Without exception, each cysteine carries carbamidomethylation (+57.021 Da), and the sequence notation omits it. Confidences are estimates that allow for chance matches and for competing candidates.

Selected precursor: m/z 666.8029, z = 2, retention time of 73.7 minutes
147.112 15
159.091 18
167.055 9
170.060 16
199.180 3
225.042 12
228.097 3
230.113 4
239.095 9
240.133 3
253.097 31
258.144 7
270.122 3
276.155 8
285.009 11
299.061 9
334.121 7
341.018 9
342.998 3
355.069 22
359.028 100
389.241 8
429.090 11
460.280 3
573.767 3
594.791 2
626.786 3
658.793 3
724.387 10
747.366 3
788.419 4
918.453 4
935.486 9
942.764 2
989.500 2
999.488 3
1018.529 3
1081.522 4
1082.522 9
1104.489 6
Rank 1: WM[+15.9949]QM[+15.9949]YTALEK (0.99)
Modified residues: oxidation on M2 and oxidation on M4
Elemental formula: C59H89N13O18S2
Theoretical neutral mass: 1331.5890 Da
Mass error: +1.7 ppm
Cleavages seen: 7 of 9
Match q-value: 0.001
Species: Bdellovibrio bacteriovorus
Measured neutral mass: 1331.591 Da
Peak annotations: y1+ (147.112), y2+ (276.155), y3+ (389.241), y4+ (460.280), y6+ (724.387), y8+ (999.488), y9++ (573.767), b2+ (334.121), y2-H2O+ (258.144), y8-CH4SO+ (935.486), y9-CH4SO+ (1082.522), b2-CH4SO+ (270.122), imm. W (159.091)

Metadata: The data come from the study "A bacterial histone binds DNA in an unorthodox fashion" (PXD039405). Conditions of this sample: organism: Bdellovibrio bacteriovorus; material: cells; extract: whole cell extract; method: Q Exactive, HCD, 120 min gradient. The protease here was trypsin. Dissociation method: HCD.